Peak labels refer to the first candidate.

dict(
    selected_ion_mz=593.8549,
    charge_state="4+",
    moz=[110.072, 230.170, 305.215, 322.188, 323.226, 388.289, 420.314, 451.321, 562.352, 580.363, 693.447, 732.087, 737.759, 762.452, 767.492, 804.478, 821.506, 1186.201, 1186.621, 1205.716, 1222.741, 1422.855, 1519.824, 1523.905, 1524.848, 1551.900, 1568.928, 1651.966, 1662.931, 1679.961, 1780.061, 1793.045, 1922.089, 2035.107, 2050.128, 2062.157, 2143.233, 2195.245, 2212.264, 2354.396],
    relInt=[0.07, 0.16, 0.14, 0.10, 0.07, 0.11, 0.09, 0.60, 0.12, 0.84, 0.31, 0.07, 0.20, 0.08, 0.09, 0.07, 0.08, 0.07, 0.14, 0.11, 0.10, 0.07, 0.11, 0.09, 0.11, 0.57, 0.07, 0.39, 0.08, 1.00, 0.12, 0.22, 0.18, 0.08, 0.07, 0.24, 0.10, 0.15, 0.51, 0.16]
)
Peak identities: y1+ +K[+304.2071] = 451.321, y2+ +E = 580.363, y3+ +I = 693.447, y4+ +Q = 821.506, b5+ = 1222.741, b7+ +LS = 1422.855, b8+ +E = 1551.900, b9+ +Q = 1679.961, b10+ +I = 1793.045, b11+ +E = 1922.089, y2-H2O+ = 562.352, y4-NH3+ = 804.478, b5-NH3+ = 1205.716, b9-NH3+ = 1662.931, a8+ = 1523.905, a9+ = 1651.966, tag ion = 305.215
Leading candidate: [+304.2071]-RAEK[+304.2071]ELSEQIEK[+304.2071]
Reliability: almost certain, 99%
Formula: C85[13C]21H181N21[15N]6O32
Theoretical neutral mass: 2371.3893 Da
Backbone bonds with an ion: 6 of 11
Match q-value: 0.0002
Protein: Ezrin (Ezr, P26040)
Taxon: Mus musculus
Order taken from the database: R1-E5, L6-S7

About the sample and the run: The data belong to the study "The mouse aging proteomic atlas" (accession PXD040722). Source species: Mus musculus. Recorded for this sample: strain: C57BL/6J; genotype: wild type; mixed in run: ages 6, 15, 24 and 30 months. The protease here was trypsin. For these measurements the instrument was Orbitrap Fusion Lumos.